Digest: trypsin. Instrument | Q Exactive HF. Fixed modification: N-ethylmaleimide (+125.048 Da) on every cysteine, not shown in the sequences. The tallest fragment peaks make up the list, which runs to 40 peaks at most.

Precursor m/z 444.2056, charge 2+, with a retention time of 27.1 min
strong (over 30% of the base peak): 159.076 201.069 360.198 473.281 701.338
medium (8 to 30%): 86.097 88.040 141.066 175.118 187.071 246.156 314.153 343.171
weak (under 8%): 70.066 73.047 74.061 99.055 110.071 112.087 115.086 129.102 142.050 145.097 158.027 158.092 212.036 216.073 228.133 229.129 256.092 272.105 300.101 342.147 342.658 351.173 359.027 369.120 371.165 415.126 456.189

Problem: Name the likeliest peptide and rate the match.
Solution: DACLNAR (0.99)

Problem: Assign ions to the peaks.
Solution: 175.118: y1, 246.156: y2, 360.198: y3, 473.281: y4, 701.338: y5, 351.173: y5++, 187.071: b2, 415.126: b3, 158.092: y1-NH3, 229.129: y2-NH3, 343.171: y3-NH3, 342.658: y5-NH3++, 88.040: a1, 159.076: a2, 228.133: int. LN, 272.105: int. AC-CO, 300.101: int. AC, 314.153: int. CL-CO, 342.147: int. CL, 456.189: int. CLN, 86.097: imm(L/I), 112.087: imm(R-NH3)